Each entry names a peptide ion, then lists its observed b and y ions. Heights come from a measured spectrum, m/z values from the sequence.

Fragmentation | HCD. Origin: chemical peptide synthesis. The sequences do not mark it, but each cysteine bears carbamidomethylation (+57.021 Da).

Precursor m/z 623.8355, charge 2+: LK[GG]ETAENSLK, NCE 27
(147.113, 110) "y1",(356.229, 200) "b2",(461.272, 60) "y4",(485.272, 110) "b3"
(567.293, 390) "y9++",(590.314, 40) "y5",(661.352, 90) "y6",(762.399, 260) "y7"
(786.399, 60) "b6",(891.442, 999) "y8",(900.442, 50) "b7",(987.474, 50) "b8"
(1133.580, 60) "y9"

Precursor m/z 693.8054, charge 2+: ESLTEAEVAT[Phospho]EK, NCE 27
(147.113, 90) "y1",(217.082, 220) "b2",(276.155, 70) "y2",(330.166, 90) "b3"
(431.214, 140) "b4",(457.169, 180) "y3",(528.207, 210) "y4",(529.226, 160) "y9++"
(560.256, 70) "b5",(585.768, 60) "y10++",(627.275, 330) "y5",(756.318, 310) "y6"
(827.355, 999) "y7",(956.397, 599) "y8",(1057.445, 859) "y9",(1170.529, 140) "y10"

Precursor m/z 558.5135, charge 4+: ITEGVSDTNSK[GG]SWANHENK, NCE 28
(131.081, 10) "y2++",(147.113, 50) "y1",(215.139, 340) "b2",(261.156, 80) "y2"
(356.672, 20) "y6++",(390.198, 30) "y3",(401.203, 20) "b4",(438.878, 20) "y10+++"
(449.712, 20) "y7++",(476.892, 20) "y11+++",(493.228, 100) "y8++",(500.271, 30) "b5"
(510.575, 70) "y12+++",(527.257, 70) "y4",(548.917, 30) "y13+++",(577.928, 170) "y14+++"
(610.950, 50) "y15+++",(614.297, 70) "y9++",(629.958, 90) "y16+++",(641.300, 90) "y5"
(657.813, 200) "y10++",(672.972, 70) "y17+++",(702.330, 40) "b7",(706.654, 180) "y18+++"
(712.337, 140) "y6",(714.834, 200) "y11++",(765.358, 260) "y12++",(822.872, 250) "y13++"
(866.388, 999) "y14++",(898.417, 70) "y7",(915.922, 100) "y15++",(944.433, 609) "y16++"
(985.449, 130) "y8",(1008.954, 40) "y17++"